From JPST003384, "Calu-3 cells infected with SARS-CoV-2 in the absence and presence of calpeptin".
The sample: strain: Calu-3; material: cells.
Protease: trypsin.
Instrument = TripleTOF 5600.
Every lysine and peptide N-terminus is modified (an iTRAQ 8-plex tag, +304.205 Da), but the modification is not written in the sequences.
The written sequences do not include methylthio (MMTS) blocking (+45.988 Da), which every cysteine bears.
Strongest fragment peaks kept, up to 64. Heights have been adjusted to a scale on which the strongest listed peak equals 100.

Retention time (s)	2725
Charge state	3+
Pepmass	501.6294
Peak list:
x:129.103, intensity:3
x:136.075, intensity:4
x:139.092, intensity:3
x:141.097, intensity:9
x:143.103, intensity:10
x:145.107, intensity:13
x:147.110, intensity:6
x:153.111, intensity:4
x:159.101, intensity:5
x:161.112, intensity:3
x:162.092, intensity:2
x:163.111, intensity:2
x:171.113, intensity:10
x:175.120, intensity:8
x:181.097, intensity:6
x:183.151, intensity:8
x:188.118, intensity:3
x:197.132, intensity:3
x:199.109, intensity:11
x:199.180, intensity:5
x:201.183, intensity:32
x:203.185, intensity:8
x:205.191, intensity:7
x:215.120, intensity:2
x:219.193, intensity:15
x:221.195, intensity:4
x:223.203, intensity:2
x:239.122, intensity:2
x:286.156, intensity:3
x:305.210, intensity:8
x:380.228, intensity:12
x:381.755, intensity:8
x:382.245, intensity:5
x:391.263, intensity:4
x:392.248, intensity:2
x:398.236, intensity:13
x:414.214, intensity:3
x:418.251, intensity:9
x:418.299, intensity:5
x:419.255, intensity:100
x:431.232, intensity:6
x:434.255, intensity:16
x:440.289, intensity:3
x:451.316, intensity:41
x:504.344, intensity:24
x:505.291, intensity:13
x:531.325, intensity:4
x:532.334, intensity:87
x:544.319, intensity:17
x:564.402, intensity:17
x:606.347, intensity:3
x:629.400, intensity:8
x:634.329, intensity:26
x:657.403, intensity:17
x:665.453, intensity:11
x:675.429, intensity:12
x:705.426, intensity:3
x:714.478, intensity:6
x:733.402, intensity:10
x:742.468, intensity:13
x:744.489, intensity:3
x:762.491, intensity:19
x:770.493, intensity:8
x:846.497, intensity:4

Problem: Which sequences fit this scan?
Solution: EAEVLLLQQR
Chance of being right: 90%

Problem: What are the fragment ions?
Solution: y1 (175.120), y3 (431.232), y4 (544.319), y5 (657.403), y6 (770.493), b1 (434.255), b2 (505.291), b3 (634.329), b4 (733.402), b5 (846.497), y2-17 (286.156), y3-17 (414.214), a3 (606.347), tag ion (305.210)

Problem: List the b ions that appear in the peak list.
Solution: b1, b2, b3, b4 and b5.

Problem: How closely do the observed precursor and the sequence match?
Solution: The error is -7.1 ppm relative to the theoretical m/z of 501.6330.